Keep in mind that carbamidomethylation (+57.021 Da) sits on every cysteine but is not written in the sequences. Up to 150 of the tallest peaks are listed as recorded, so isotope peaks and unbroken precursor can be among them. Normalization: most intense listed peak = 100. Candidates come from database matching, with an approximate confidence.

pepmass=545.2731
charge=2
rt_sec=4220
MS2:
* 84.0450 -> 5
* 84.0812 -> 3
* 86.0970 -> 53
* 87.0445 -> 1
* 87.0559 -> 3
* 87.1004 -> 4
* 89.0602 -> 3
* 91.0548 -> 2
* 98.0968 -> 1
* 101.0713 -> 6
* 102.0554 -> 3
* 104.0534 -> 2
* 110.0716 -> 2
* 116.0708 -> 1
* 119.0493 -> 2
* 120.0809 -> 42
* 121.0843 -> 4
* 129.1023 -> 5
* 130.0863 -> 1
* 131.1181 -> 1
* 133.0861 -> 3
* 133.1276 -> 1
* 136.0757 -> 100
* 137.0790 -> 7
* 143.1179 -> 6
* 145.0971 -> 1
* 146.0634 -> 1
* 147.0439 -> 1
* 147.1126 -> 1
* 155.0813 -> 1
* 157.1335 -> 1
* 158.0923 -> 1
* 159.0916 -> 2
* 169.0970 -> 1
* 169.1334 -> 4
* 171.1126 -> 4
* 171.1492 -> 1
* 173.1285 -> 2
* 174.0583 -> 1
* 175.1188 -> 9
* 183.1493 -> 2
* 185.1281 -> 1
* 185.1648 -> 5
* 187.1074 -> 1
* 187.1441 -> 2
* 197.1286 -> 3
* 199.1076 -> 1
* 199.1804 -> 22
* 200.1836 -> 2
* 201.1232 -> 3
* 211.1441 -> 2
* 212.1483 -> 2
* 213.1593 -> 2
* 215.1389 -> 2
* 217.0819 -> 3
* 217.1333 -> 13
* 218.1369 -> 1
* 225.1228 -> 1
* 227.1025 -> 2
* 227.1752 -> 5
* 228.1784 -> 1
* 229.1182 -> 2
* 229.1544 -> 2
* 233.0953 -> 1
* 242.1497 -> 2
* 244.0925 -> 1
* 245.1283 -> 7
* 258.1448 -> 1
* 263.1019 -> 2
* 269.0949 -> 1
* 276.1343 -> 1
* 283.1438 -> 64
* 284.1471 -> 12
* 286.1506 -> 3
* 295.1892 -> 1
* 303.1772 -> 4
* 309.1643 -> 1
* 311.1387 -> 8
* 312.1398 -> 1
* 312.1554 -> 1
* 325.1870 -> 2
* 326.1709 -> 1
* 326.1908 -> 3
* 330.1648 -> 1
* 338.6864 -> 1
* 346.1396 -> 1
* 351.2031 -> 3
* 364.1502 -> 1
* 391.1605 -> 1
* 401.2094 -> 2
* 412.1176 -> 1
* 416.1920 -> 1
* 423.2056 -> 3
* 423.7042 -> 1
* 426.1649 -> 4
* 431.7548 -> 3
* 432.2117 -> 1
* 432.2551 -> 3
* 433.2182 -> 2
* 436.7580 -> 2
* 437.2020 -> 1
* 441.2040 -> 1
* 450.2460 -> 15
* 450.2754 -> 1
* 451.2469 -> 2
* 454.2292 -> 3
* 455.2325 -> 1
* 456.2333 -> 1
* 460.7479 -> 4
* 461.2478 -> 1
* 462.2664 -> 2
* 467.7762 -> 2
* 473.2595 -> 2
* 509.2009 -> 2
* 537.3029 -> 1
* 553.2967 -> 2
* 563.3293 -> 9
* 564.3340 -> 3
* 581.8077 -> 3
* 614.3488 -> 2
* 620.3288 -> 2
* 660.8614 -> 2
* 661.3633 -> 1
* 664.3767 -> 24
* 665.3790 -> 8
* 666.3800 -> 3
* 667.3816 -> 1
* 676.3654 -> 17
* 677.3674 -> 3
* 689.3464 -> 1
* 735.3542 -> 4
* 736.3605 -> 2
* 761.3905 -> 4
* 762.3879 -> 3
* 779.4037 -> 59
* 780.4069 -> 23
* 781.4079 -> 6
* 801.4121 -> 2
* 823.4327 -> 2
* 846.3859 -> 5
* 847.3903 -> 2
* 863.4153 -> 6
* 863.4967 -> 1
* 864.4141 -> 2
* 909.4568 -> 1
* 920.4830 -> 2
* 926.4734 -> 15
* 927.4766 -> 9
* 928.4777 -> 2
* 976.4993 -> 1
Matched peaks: 175.1188 y1; 303.1772 y2; 450.2460 y3; 563.3293 y4; 664.3767 y5; 779.4037 y6; 926.4734 y7; 311.1387 b2; 426.1649 b3; 158.0923 y1-NH3; 286.1506 y2-NH3; 433.2182 y3-NH3; 761.3905 y6-H2O; 509.2009 b4-H2O; 283.1438 a2; 187.1441 int(TL-CO); 197.1286 int(TL-H2O); 215.1389 int(TL); 217.0819 int(DT); 263.1019 int(FD); 276.1343 int(FQ); 312.1554 int(DTL-H2O); 330.1648 int(DTL); 346.1396 int(FDT-H2O); 364.1502 int(FDT); 84.0450 immonium Q-NH3; 86.0970 immonium L/I; 101.0713 immonium Q; 120.0809 immonium F; 136.0757 immonium Y; 87.1004 immonium L/I M+1; 121.0843 immonium F M+1; 137.0790 immonium Y M+1; 284.1471 a2 M+1; 312.1398 b2 M+1; 451.2469 y3 M+1; 564.3340 y4 M+1; 665.3790 y5 M+1; 666.3800 y5 M+2; 667.3816 y5 M+3; 762.3879 y6-H2O M+1; 780.4069 y6 M+1; 781.4079 y6 M+2; 927.4766 y7 M+1; 928.4777 y7 M+2
Rank 1: YFDTLFQR (99%)
Error: +2.3 ppm
Matched intensity: 68%
Source protein: SCY1-like protein 2 (SCYL2, Q6P3W7)
Position in protein: 337-344
Neutral mass: 1088.532 Da
Order not fixed by the main ion series: none

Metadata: The sample under study is from Homo sapiens. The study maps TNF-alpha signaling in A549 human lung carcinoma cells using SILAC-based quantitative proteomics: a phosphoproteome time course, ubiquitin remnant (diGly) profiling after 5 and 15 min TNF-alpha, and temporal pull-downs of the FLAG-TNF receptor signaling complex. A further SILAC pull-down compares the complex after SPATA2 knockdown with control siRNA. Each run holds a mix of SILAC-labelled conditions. The sample: strain: A549; material: cells; treatment: TNF-alpha; extract: FLAG-TNF receptor complex pull-down, in-gel digestion; method: SILAC labelling; fraction: 3. Method used for fragmentation: HCD.